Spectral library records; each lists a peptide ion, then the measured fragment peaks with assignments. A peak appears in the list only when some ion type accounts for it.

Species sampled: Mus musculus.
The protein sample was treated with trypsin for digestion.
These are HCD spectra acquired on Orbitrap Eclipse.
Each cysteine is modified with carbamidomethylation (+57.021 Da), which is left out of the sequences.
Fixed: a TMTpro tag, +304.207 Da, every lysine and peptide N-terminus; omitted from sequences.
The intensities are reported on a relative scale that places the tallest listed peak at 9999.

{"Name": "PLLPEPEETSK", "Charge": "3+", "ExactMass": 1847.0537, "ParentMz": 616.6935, "ms2": [[199.108, 2417, "internal PE-CO"], [213.087, 154, "internal ET-H2O"], [227.103, 3584, "internal PE"], [231.098, 109, "internal ET"], [259.093, 195, "internal EE"], [269.680, 169, "y2²⁺"], [305.215, 907, "tag ion"], [338.135, 161, "internal EPE-H2O"], [356.146, 1857, "internal EPE"], [374.273, 223, "a1"], [451.321, 2486, "y1"], [453.199, 293, "internal PEPE"], [457.194, 395, "internal PEET"], [487.357, 1501, "a2"], [488.768, 1086, "y6-H2O²⁺"], [497.773, 1748, "y6²⁺"], [515.352, 6147, "b2"], [520.342, 134, "y2-H2O"], [538.353, 3610, "y2"], [582.241, 192, "internal PEPEE"], [600.441, 1754, "a3"], [601.815, 150, "y8-H2O²⁺"], [621.390, 153, "y3-H2O"], [628.436, 9999, "b3"], [639.400, 3459, "y3"], [725.489, 171, "b4"], [750.433, 746, "y4-H2O"], [768.443, 2512, "y4"], [826.537, 941, "a5"], [854.531, 4531, "b5"], [879.475, 527, "y5-H2O"], [897.486, 1081, "y5"], [976.528, 330, "y6-H2O"], [994.538, 1654, "y6"], [1080.625, 162, "b7"], [1105.570, 162, "y7-H2O"], [1123.579, 154, "y7"]]}
Estimated confidence: near certain

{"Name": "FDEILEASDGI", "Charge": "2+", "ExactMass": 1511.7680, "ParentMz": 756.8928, "ms2": [[159.076, 446, "internal AS"], [189.124, 720, "y2"], [243.134, 868, "internal EI"], [305.215, 1127, "tag ion"], [452.283, 715, "b1"], [567.310, 2546, "b2"], [668.358, 986, "a3"], [696.353, 9999, "b3"], [781.442, 1283, "a4"], [809.437, 8754, "b4"], [922.521, 1693, "b5"], [1051.564, 1268, "b6"]]}
Estimated confidence: near certain

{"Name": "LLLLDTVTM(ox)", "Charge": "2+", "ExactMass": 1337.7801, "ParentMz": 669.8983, "ms2": [[166.053, 5063, "y1"], [203.103, 1569, "y2-CH4SO"], [267.101, 6535, "y2"], [390.304, 1924, "a1"], [418.298, 6018, "b1"], [531.382, 7188, "b2"], [644.467, 9999, "b3"], [757.551, 3296, "b4"], [872.576, 5421, "b5"], [955.616, 3188, "b6-H2O"], [973.622, 1608, "b6"]]}
Estimated confidence: near certain

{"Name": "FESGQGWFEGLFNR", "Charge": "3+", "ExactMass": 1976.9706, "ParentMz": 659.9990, "ms2": [[120.081, 7581, "immonium F"], [159.092, 9999, "immonium W"], [175.119, 1610, "y1"], [216.114, 1390, "internal GW-CO"], [244.109, 1092, "internal GW"], [272.135, 1366, "y2-NH3"], [305.215, 3025, "tag ion"], [436.230, 1295, "y3"], [452.283, 3624, "b1"], [581.325, 3396, "b2"], [606.336, 5438, "y5"], [650.348, 1287, "b3-H2O"], [668.356, 1638, "b3"], [717.367, 1069, "y6-H2O"], [725.379, 2321, "b4"], [735.378, 3889, "y6"], [853.435, 2074, "b5"], [882.447, 5703, "y7"], [910.461, 4038, "b6"], [1068.528, 1254, "y8"]]}
Estimated confidence: near certain